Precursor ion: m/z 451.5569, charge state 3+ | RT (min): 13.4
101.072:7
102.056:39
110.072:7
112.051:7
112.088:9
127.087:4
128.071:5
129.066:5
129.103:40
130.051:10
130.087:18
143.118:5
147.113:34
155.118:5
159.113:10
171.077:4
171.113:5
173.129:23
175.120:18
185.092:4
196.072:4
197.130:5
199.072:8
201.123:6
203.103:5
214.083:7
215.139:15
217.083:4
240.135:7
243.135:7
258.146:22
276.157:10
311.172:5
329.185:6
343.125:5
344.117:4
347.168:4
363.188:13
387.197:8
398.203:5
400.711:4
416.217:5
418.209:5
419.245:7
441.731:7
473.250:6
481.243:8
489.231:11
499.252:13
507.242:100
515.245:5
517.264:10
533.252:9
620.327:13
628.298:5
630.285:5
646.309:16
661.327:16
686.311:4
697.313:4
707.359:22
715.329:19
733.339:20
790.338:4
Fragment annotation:
m/z 102.056: imm(E)
m/z 129.103: y1-H2O
m/z 130.087: y1-NH3
m/z 143.118: int(IG-CO)
m/z 147.113: y1
m/z 171.113: int(IG)
m/z 173.129: int(SI-CO)
m/z 199.072: int(ES-H2O)
m/z 201.123: int(SI)
m/z 217.083: int(ES)
m/z 258.146: y2-H2O
m/z 276.157: y2
m/z 311.172: b3-H2O
m/z 329.185: b3
m/z 363.188: y3
m/z 398.203: b4-H2O
m/z 416.217: b4
m/z 489.231: y5-H2O
m/z 499.252: b5-H2O
m/z 507.242: y5
m/z 517.264: b5
m/z 620.327: y6
m/z 628.298: b6-H2O
m/z 646.309: b6
m/z 707.359: y7
m/z 715.329: b7-H2O
m/z 733.339: b7
First choice: KAESTESIGSSEK (confidence 99%)
PTMs: none; Precursor error: +1.6 ppm; Share of listed intensity explained: 65%; Backbone bonds with an ion: 9 of 12; Measured neutral mass: 1351.649 Da

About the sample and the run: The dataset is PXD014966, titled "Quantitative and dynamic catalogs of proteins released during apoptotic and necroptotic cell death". Source species: Homo sapiens. Conditions of this sample: time: 7 h; method: label-free. Protease used: trypsin. MS2 fragmentation method: HCD.